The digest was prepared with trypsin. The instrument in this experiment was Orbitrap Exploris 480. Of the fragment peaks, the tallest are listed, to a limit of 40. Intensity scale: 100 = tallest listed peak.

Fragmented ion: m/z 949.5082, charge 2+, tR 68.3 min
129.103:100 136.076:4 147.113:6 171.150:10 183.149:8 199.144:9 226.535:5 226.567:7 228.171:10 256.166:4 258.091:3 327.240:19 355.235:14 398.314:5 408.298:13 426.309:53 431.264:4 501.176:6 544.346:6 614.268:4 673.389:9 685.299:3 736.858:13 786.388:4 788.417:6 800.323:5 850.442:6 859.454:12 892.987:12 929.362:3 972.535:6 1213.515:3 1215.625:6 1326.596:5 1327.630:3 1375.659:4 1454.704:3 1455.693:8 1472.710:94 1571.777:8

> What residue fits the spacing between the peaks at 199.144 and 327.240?
The two peaks differ by 128.096; this matches lysine (K), residue mass 128.095.

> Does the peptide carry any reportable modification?
Modified: yes (carbamidomethylation on C6).

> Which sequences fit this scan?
{"VVKVPC[Carbamidomethyl]NEIADELGNLK": "99%"}

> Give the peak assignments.
129.103 y1-H2O+ | 147.113 y1+ | 171.150 a2+ | 199.144 b2+ | 228.171 internal-VK | 258.091 internal-PC[Carbamidomethyl] | 327.240 b3+ | 398.314 a4+ | 408.298 b4-H2O+ | 426.309 b4+ | 431.264 y4+ | 501.176 internal-PC[Carbamidomethyl]NE | 544.346 y5+ | 673.389 y6+ | 685.299 internal-PC[Carbamidomethyl]NEIA | 736.858 y13++ | 786.388 y14++ | 788.417 y7+ | 850.442 y15++ | 859.454 y8+ | 972.535 y9+ | 1215.625 y11+ | 1375.659 y12+ | 1454.704 y13-H2O+ | 1455.693 y13-NH3+ | 1472.710 y13+ | 1571.777 y14+

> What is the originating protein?
2-oxoacid:ferredoxin oxidoreductase, gamma subunit (Ferpe_0351, H9UAE9), residues 109 to 125.